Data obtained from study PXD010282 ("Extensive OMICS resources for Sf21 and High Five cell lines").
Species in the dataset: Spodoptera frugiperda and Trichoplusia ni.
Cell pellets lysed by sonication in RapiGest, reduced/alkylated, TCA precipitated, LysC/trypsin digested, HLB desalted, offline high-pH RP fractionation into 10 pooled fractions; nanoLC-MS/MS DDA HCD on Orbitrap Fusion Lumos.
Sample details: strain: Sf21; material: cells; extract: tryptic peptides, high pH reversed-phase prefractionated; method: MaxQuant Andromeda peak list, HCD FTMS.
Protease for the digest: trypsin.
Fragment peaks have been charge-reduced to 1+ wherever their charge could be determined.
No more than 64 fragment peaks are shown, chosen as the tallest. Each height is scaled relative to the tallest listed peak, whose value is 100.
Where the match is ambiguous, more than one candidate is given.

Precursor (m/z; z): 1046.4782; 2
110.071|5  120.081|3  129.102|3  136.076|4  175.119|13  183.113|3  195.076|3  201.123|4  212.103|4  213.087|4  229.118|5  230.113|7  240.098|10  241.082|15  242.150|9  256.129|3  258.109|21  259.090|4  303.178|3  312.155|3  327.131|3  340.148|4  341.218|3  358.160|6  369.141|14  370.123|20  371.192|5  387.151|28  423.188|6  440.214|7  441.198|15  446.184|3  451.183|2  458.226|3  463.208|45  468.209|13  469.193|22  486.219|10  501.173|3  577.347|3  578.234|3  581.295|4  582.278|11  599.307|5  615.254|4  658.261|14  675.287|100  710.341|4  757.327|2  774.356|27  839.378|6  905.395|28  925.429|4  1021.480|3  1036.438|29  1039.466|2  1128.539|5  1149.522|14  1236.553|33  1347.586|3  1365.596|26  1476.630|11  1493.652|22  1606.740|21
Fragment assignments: 675.29 is y5, 463.21 is y3, 1236.55 is y10, 1036.44 is y8, 905.40 is y7, 387.15 is b3, 774.36 is y6, 1365.60 is y11, 1493.65 is y12, 469.19 is b4-NH3, 258.11 is b2, 1606.74 is y13, 370.12 is b3-NH3, 241.08 is b2-NH3, 1149.52 is y9, 658.26 is y5-NH3, 369.14 is b3-H2O, 468.21 is b4-H2O, 175.12 is y1, 1476.63 is y12-NH3, 582.28 is b5-NH3, 486.22 is b4, 240.10 is b2-H2O, 242.15 is LQ internal, 230.11 is a2, 839.38 is b7-NH3, 358.16 is EEV internal, 229.12 is EV internal, 371.19 is LQE internal, 599.31 is b5, 710.34 is b6-NH3, 213.09 is PD internal, 340.15 is EEV-H2O internal, 925.43 is b8-H2O, 581.30 is b5-H2O, 201.12 is SL internal, 578.23 is y4, 458.23 is a4, 183.11 is SL-H2O internal, 303.18 is y2, 1347.59 is y11-H2O, 341.22 is VLQ internal, 446.18 is y3-NH3, 312.16 is VPD internal, 501.17 is PDC[Carbamidomethyl]Q internal, 757.33 is y6-NH3
Proposed peptide: QEEVLQESLMMVPDC[Carbamidomethyl]QR
Reliability: confident, 99%
Precursor error: -0.8 ppm
Matched intensity: 89%
Precursor neutral mass: 2090.942 Da